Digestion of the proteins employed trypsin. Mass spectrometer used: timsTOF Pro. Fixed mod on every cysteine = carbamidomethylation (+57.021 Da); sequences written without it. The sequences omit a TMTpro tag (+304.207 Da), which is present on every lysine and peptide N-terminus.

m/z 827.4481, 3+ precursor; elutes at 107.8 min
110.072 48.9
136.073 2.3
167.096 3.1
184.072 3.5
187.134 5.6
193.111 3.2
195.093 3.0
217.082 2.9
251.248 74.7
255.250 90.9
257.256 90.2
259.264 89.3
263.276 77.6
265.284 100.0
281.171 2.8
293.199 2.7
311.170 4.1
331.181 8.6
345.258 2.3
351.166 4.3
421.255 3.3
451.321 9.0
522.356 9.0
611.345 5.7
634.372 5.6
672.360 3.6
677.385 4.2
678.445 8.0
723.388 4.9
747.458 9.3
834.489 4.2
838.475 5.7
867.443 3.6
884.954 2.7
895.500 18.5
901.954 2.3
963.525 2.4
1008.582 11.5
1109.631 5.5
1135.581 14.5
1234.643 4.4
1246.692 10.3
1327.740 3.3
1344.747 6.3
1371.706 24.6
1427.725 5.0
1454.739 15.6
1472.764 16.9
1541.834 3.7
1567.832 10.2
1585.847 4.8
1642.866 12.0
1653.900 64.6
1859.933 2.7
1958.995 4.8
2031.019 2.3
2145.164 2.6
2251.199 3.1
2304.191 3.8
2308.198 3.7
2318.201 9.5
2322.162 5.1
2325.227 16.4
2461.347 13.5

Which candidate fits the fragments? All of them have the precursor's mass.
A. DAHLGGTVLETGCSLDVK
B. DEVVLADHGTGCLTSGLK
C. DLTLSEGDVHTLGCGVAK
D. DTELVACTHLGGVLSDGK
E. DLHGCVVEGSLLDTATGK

Select C (DLTLSEGDVHTLGCGVAK). Ion types: b and y; matched: 1 for A, 2 for B, 22 for C, 1 for D and 1 for E.

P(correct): 0.99
Marked peaks: imm(H) 110.072, y_1 451.321, y_2 522.356, b_3 634.372, y_4 678.445, b_4 747.458, b_5 834.489, y_5 838.475, y_14++ 867.443, y_6 895.500, b_14++ 901.954, b_6 963.525, y_7 1008.582, y_8 1109.631, b_8 1135.581, b_9 1234.643, y_9 1246.692, y_10-H2O 1327.740, b_10 1371.706, b_11-H2O 1454.739, b_11 1472.764, b_12-H2O 1567.832, b_12 1585.847, b_13 1642.866, b_15 1859.933, b_16 1958.995